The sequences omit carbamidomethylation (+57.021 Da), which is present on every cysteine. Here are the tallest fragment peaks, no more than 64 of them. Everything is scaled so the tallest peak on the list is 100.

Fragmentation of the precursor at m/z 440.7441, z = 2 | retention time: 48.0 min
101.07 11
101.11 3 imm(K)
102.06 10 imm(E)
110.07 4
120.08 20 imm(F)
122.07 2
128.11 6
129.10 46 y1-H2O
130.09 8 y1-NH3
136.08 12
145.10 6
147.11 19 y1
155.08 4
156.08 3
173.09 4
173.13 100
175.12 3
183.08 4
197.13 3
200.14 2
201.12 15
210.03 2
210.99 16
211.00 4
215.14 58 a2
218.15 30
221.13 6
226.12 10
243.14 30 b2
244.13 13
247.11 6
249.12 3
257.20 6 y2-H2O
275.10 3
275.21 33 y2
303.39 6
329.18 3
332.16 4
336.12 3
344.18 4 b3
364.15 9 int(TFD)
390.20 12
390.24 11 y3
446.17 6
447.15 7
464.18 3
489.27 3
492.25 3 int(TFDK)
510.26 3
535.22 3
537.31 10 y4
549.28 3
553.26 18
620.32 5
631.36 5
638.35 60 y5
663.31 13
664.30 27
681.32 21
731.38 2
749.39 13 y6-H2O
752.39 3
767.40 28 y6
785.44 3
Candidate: LETFDKK 0.99
Formula: C40H65N9O13
Calculated monoisotopic mass: 879.4702 Da
Bonds covered: 6 of 6
Taxon: Drosophila melanogaster

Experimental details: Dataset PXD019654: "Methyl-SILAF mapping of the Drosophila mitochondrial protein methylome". The sample analysed here came from Drosophila melanogaster. enzyme=trypsin. Fragmentation technique: HCD.